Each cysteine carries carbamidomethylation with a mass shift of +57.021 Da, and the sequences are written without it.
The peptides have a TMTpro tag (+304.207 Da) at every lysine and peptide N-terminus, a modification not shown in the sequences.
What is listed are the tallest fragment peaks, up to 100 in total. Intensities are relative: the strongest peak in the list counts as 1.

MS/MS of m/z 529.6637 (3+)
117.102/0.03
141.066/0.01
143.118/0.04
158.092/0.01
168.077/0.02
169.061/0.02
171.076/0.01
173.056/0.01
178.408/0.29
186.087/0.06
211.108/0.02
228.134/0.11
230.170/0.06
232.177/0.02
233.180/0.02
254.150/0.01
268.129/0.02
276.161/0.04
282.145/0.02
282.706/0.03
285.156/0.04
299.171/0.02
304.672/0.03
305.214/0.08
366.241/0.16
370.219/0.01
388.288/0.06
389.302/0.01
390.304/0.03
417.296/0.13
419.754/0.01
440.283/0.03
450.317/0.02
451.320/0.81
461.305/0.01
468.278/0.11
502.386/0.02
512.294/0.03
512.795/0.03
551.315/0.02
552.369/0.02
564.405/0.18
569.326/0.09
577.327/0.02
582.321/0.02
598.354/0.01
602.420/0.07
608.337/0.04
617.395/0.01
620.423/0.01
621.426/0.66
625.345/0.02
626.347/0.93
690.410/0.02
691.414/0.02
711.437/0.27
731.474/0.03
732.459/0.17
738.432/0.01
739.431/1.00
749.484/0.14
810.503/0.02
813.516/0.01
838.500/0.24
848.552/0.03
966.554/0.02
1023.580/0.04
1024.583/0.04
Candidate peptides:
  YTGIVQGLK | 0.99
PTMs: only the fixed ones
Intensity explained: 78%
Backbone bonds with an ion: 8 of 8
Species: Homo sapiens
Neutral mass: 1585.969 Da
Ions assigned:
| m/z | ion |
|---|---|
| 158.092 | internal-QG-CO |
| 186.087 | internal-QG |
| 228.134 | internal-VQ |
| 282.706 | y2(2+) |
| 285.156 | internal-VQG |
| 299.171 | internal-QGL |
| 305.214 | tag ion |
| 440.283 | a1 |
| 451.320 | y1 |
| 468.278 | b1 |
| 551.315 | b2-H2O |
| 564.405 | y2 |
| 569.326 | b2 |
| 598.354 | a3 |
| 608.337 | b3-H2O |
| 621.426 | y3 |
| 626.347 | b3 |
| 711.437 | a4 |
| 731.474 | y4-H2O |
| 732.459 | y4-NH3 |
| 739.431 | b4 |
| 749.484 | y4 |
| 810.503 | a5 |
| 838.500 | b5 |
| 848.552 | y5 |
| 966.554 | b6 |
| 1023.580 | b7 |
| 1024.583 | b7 13C |

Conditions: Taxon: Homo sapiens. Conditions of this sample: strain: HCT116; material: cell lysate; extract: soluble fraction after 48-58 °C heat gradient; multiplexed treatments: water control, O-acetyl-ADP-ribose, ADP-ribose, nicotinamide, NAD, AMP (1 mM each). Peptides were generated by digestion with trypsin. Fragmentation by HCD; spectra measured on Orbitrap Fusion Lumos.